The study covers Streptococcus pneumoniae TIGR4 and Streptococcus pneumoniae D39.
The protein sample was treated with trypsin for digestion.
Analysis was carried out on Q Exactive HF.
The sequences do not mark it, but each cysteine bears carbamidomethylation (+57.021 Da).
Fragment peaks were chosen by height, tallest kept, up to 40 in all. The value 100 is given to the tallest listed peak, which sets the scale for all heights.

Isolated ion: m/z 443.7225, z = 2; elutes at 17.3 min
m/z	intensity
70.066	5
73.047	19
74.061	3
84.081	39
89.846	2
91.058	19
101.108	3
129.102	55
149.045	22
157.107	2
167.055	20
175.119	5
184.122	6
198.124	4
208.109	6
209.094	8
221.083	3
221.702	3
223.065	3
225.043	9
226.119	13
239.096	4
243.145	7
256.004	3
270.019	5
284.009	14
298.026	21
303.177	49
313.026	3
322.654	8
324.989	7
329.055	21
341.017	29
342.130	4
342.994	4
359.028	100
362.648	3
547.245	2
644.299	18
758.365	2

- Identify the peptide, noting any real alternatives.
  KNPEDQR (98%)

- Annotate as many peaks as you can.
  70.066 = imm(P), 84.081 = imm(K-17), 101.108 = a1, 157.107 = y1-18, 175.119 = y1, 226.119 = b2-17, 243.145 = b2, 303.177 = y2, 322.654 = y5^2, 547.245 = y4, 644.299 = y5

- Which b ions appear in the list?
  b2.

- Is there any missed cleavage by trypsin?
  1 skipped, after K1.

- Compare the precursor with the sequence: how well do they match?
  Computed m/z 443.7225, giving 0.0 ppm error.

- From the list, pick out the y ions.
  y1, y2, y4 and y5.